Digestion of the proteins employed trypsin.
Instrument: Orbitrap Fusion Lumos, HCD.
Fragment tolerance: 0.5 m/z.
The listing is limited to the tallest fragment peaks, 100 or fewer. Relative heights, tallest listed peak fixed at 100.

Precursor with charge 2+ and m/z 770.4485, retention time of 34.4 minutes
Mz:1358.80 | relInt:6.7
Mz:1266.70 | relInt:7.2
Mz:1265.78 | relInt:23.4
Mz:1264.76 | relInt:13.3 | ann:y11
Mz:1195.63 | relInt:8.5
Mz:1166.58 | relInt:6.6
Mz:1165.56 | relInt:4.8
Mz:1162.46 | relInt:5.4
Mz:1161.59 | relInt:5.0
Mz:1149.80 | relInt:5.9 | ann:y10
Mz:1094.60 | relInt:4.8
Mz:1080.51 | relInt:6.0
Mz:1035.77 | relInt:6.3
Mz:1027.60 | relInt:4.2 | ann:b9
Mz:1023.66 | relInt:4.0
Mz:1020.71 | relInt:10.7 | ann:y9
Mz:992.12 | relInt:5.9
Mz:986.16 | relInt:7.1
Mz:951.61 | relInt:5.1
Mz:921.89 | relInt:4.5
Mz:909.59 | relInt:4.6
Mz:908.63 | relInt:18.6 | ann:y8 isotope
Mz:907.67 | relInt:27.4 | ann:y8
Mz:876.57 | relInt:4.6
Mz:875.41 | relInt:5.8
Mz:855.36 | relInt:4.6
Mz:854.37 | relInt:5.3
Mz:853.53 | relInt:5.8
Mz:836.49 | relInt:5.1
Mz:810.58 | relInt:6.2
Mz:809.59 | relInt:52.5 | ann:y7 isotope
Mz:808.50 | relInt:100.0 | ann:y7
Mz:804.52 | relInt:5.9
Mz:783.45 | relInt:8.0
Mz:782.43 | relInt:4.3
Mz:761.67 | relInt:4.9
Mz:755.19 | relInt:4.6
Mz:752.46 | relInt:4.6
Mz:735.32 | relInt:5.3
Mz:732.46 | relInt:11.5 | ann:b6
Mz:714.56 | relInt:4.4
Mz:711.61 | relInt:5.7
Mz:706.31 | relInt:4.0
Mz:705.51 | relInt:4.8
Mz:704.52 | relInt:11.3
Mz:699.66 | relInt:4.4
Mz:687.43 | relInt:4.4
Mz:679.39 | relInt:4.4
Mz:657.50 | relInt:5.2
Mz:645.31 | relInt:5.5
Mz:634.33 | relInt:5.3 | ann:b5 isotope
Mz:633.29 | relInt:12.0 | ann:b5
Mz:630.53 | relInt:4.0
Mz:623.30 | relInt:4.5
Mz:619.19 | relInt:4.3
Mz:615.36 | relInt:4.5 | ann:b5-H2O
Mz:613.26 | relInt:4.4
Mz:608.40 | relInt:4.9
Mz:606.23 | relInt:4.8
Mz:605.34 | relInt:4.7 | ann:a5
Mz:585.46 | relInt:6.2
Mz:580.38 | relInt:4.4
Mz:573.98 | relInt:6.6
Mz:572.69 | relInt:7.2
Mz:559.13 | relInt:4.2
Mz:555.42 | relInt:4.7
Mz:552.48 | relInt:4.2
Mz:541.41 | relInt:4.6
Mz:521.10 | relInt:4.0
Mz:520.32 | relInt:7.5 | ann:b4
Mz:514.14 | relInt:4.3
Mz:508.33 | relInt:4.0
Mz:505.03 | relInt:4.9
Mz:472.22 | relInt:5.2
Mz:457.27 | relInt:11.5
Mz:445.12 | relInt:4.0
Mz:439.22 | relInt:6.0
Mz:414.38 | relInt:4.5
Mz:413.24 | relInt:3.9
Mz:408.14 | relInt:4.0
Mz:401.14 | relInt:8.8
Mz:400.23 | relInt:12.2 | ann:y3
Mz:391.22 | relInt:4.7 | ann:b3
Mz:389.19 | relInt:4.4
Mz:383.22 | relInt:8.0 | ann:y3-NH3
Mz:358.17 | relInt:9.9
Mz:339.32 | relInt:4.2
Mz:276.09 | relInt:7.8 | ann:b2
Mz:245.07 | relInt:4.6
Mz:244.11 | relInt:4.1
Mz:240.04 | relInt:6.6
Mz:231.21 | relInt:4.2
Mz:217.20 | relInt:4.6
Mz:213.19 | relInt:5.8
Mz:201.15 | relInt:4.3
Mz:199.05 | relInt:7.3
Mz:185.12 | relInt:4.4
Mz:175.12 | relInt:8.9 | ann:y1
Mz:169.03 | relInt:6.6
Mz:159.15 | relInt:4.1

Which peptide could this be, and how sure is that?
FKDEIVPVVIPQR (almost certain)

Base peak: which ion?
m/z 808.50 represents y7, namely the last 7 residues (PVVIPQR), charge 1+.